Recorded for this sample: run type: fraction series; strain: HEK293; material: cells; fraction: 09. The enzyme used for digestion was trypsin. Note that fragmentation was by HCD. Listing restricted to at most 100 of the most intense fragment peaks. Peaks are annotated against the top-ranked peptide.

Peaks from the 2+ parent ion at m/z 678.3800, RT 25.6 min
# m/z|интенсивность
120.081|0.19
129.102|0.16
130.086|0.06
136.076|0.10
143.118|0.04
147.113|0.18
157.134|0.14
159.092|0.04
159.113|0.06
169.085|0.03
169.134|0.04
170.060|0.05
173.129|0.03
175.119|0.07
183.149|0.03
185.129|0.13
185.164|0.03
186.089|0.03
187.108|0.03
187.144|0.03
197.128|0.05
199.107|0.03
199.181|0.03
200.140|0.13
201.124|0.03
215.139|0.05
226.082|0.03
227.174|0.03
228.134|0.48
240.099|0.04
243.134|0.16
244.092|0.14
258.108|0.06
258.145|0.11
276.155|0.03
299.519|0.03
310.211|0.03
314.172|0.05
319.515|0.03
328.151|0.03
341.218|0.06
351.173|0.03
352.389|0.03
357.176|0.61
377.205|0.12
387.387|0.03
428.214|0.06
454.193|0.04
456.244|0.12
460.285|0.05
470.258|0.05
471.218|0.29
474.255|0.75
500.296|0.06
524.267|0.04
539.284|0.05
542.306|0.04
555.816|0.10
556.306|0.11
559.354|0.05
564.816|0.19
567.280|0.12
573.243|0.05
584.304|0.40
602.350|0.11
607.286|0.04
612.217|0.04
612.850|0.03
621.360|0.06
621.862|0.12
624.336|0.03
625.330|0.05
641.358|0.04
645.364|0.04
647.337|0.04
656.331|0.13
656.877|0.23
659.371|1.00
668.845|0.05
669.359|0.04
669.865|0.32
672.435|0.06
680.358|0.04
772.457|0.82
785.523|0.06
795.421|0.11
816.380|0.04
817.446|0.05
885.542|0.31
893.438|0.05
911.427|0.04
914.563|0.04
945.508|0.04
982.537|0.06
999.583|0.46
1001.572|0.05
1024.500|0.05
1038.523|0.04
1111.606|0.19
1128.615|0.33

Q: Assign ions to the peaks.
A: 147.113: y1; 276.155: y2; 377.205: y3; 474.255: y4; 602.350: y5; 659.371: y6; 772.457: y7; 885.542: y8; 999.583: y9; 500.296: y9^2; 1128.615: y10; 564.816: y10^2; 621.360: y11^2; 228.134: b2; 357.176: b3; 471.218: b4; 584.304: b5; 129.102: y1-H2O; 130.086: y1-NH3; 258.145: y2-H2O; 456.244: y4-H2O; 641.358: y6-H2O; 1111.606: y10-NH3; 555.816: y10-H2O^2; 556.306: y10-NH3^2; 612.850: y11-NH3^2; 454.193: b4-NH3; 567.280: b5-NH3; 680.358: b6-NH3; 200.140: a2; 669.865: precursor-NH3^2; 199.107: PT internal; 199.181: LI-CO internal; 215.139: IE-CO internal; 226.082: EN-H2O internal; 227.174: LI internal; 243.134: IE internal; 244.092: EN internal; 328.151: PTE internal; 341.218: NLI internal; 470.258: IENL internal

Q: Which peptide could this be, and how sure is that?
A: [Carbamyl]-AIENLIGKPTEK (confidence 0.99)

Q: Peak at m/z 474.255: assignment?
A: For m/z 474.255, the assignment is y4: the last 4 residues (PTEK), charge 1+.

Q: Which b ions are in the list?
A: b2, b3, b4 and b5.

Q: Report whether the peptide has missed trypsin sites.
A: No site was missed.